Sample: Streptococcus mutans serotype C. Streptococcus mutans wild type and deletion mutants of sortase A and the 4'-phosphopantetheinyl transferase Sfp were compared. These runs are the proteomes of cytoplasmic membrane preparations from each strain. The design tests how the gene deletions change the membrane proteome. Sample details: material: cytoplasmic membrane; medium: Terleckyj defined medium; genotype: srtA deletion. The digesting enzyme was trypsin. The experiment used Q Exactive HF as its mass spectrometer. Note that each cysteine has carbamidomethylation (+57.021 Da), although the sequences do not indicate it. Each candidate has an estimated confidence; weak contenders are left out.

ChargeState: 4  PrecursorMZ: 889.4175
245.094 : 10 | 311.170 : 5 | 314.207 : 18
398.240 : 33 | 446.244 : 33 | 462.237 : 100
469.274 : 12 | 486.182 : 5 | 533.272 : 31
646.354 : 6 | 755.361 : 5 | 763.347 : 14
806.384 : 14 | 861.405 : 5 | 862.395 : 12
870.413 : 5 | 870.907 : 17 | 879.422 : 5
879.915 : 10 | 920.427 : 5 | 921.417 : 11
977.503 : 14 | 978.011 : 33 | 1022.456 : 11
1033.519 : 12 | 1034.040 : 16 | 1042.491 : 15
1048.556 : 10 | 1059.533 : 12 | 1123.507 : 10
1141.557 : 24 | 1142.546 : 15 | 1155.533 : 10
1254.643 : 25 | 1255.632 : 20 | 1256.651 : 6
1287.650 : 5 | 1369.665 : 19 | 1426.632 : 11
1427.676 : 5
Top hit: TIVFNTNHDVLDGTETVISGASCTTN[Deamidated]CLAPM[Oxidation]AK (85%)
Chemical formula: C148H240N40O55S3; Monoisotopic mass: 3553.6375 Da; Precursor error: +1.0 ppm; Bond coverage: 13 of 32; Taxon: Streptococcus mutans; Observed mass: 3553.641 Da
Fragment annotation: 245.09 internal PM[Oxidation], 314.21 b3, 398.24 y4-CH4SO, 462.24 y4, 469.27 y5-CH4SO, 533.27 y5, 646.35 y6, 755.36 b14-H2O++, 806.38 y7, 870.41 b16-H2O++, 870.91 b16-NH3++, 879.42 b16++, 920.43 b17-NH3++, 921.42 y8, 1022.46 y9, 1042.49 b9, 1123.51 y10, 1141.56 b10, 1254.64 b11, 1369.67 b12